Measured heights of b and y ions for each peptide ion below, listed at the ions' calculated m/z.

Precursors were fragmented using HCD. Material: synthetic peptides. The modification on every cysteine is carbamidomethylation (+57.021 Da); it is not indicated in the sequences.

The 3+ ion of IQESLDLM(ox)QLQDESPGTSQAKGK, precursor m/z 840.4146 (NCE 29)
204.134 11 y2
242.150 81 b2
332.229 7 y3
371.193 17 b3
403.266 9 y4
437.243 20 y9++
458.225 6 b4
480.759 6 y10++
531.325 4 y5
545.280 4 y11++
571.309 2 b5
602.794 6 y12++
618.357 10 y6
666.823 4 y13++
686.336 8 b6
719.405 2 y7
723.365 8 y14++
776.426 6 y8
787.394 6 y15++
799.420 5 b7
860.912 18 y16++
873.479 60 y9
917.454 24 y17++
946.455 5 b8
960.511 26 y10
974.968 33 y18++
1031.510 15 y19++
1074.514 7 b9
1075.026 39 y20++
1089.553 20 y11
1139.547 100 y21++
1187.066 3 b22++
1187.598 5 b10
1203.576 7 y22++
1204.580 31 y12
1332.639 14 y13
1445.723 9 y14
1573.782 5 y15

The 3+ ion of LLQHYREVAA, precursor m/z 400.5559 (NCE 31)
161.092 32 y2
227.175 27 b2
406.232 36 b6++
423.217 38 y7++
470.754 100 b7++
520.288 30 b8++
545.304 16 y5
708.367 91 y6
845.426 96 y7
940.500 24 b7

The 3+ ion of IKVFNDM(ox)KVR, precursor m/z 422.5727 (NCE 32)
175.119 39 y1
201.645 2 y3++
242.186 23 b2
274.187 40 y2
275.163 38 y4++
332.676 6 y5++
341.255 11 b3
359.200 2 b6++
389.697 34 y6++
402.282 33 y3
463.232 100 y7++
488.323 2 b4
512.766 83 y8++
549.318 25 y4
576.813 68 y9++
664.345 33 y5
717.393 7 b6
778.388 77 y6
925.456 58 y7
1024.524 10 y8

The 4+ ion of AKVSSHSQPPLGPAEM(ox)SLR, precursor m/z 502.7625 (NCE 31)
175.119 20 y1
200.139 11 b2
261.639 2 y4++
288.203 7 y2
299.208 2 b3
326.160 2 y5++
375.235 34 y3
378.208 9 b11+++
397.216 2 b12+++
410.205 66 y7++
413.214 31 b8++
438.716 12 y8++
461.741 76 b9++
473.272 1 b5
496.260 9 b15+++
510.267 27 b10++
522.270 48 y4
543.784 2 y10++
566.809 15 b11++
574.282 2 b17+++
592.311 5 y11++
595.320 100 b12++
610.331 2 b6
643.846 2 b13++
651.313 46 y5
679.365 11 b14++
697.363 6 b7
722.350 50 y6
743.886 2 b15++
819.403 12 y7
825.421 25 b8
876.424 13 y8
922.474 2 b9
1189.632 2 b12

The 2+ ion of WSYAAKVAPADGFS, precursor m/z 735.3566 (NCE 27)
106.050 3 y1
253.118 33 y2
274.119 42 b2
310.140 5 y3
425.167 5 y4
437.182 13 b3
439.232 1 b8++
487.758 2 b9++
496.204 2 y5
508.219 12 b4
523.277 3 b10++
579.256 13 b5
580.790 9 b11++
593.257 100 y6
609.301 28 b12++
642.317 1 y13++
664.294 22 y7
682.835 7 b13++
707.351 12 b6
763.362 3 y8
806.420 24 b7
877.457 72 b8
891.457 14 y9
962.494 22 y10
974.509 6 b9
1033.531 23 y11
1045.547 12 b10
1160.573 13 b11
1196.595 28 y12
1217.595 63 b12
1283.627 15 y13

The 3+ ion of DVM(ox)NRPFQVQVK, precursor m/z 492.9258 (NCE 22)
147.113 1 y1
215.103 12 b2
246.181 1 y2
301.187 1 y5++
316.645 3 b5++
362.138 3 b3
365.171 1 b6++
374.240 1 y3
423.248 2 y7++
438.705 1 b7++
473.308 2 y4
476.181 1 b4
501.298 3 y8++
502.735 1 b8++
552.269 1 b9++
558.320 25 y9++
601.367 2 y5
616.298 1 b10++
631.837 100 y10++
665.832 1 b11++
681.372 1 y11++
748.435 1 y6
845.488 2 y7
876.403 1 b7
1004.462 1 b8

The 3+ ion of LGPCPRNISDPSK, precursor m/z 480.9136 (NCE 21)
147.113 2 y1
171.113 17 b2
234.145 1 y2
331.198 41 y3
428.196 3 b4
454.742 2 b8++
507.272 15 y9++
533.257 3 y5
555.772 40 b10++
587.288 7 y10++
635.814 91 y11++
647.814 2 b12++
664.325 100 y12++

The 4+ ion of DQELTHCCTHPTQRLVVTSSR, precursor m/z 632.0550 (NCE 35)
175.119 18 y1
244.093 44 b2
262.151 10 y2
349.183 2 y3
373.135 21 b3
415.242 5 y11+++
450.231 6 y4
459.280 1 y8++
460.928 3 y12+++
494.611 1 y13+++
523.309 4 y9++
547.955 1 y14+++
549.299 7 y5
573.833 7 y10++
587.267 1 b5
601.298 13 y15+++
622.359 100 y11++
641.751 1 b10++
646.984 40 y16+++
648.367 3 y6
680.667 23 y17+++
690.889 15 y12++
692.663 1 b17+++
718.362 12 y18+++
741.413 9 y13++
761.376 12 y19+++
821.428 16 y14++
884.357 1 b7
901.443 28 y15++
969.973 4 y16++
1020.497 2 y17++

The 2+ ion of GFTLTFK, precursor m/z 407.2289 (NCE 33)
147.113 67 y1
205.097 27 b2
294.181 65 y2
306.145 14 b3
395.229 71 y3
508.313 26 y4
609.361 100 y5

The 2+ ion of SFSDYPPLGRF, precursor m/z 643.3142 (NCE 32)
166.086 3 y1
235.108 21 b2
295.176 2 y5++
322.140 3 b3
322.187 1 y2
343.703 14 y6++
379.209 5 y3
437.167 9 b4
492.293 2 y4
589.346 23 y5
600.230 1 b5
686.398 100 y6
849.462 27 y7
964.489 9 y8
1051.521 26 y9